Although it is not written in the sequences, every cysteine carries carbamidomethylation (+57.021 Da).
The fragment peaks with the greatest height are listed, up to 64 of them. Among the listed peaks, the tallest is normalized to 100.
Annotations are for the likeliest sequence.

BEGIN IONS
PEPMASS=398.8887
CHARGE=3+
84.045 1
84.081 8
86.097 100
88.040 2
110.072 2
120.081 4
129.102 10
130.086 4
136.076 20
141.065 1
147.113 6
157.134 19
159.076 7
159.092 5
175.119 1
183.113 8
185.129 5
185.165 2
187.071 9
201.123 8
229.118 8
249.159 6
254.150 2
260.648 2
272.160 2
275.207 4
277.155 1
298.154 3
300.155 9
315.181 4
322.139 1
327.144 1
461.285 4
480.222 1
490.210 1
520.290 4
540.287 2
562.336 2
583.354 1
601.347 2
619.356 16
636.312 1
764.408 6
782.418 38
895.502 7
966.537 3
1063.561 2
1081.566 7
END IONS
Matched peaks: {"y1": 147.113, "y2": 275.207, "y3": 461.285, "y4": 562.336, "y5": 619.356, "y6": 782.418, "y7": 895.502, "y8": 966.537, "y9": 1081.566, "b2": 229.118, "b3": 300.155, "y1-H2O": 129.102, "y1-NH3": 130.086, "y5-H2O": 601.347, "y6-H2O": 764.408, "y9-H2O": 1063.561, "a2": 201.123, "a3": 272.160, "GT-H2O internal": 141.065, "AI-CO internal": 157.134, "GT internal": 159.076, "AI internal": 185.129, "DA internal": 187.071, "IY-CO internal": 249.159, "IY internal": 277.155, "WK internal": 315.181, "YGT internal": 322.139, "Imm-K-NH3": 84.081, "Imm-L/I": 86.097, "Imm-D": 88.040, "Imm-Y": 136.076, "Imm-W": 159.092}
Matches: {"LDAIYGTWKK": 0.99}
Mods: none | Calculated mass: 1193.6445 Da | Precursor error: -0.2 ppm | Backbone bonds with an ion: 9 of 9 | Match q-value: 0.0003 | Protein match: Large ribosomal subunit protein uL4 C-terminal domain-containing protein (NEMVEDRAFT_v1g237610, A7SZ61) | Protein positions: 258-267 | Taxon: Nematostella vectensis

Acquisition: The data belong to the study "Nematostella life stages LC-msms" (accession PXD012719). Taxon: Nematostella vectensis. Digested with trypsin. Mass spectrometer used: Q Exactive. Peaks come from MaxQuant's processed lists, in which most multiply charged fragments are given as 1+.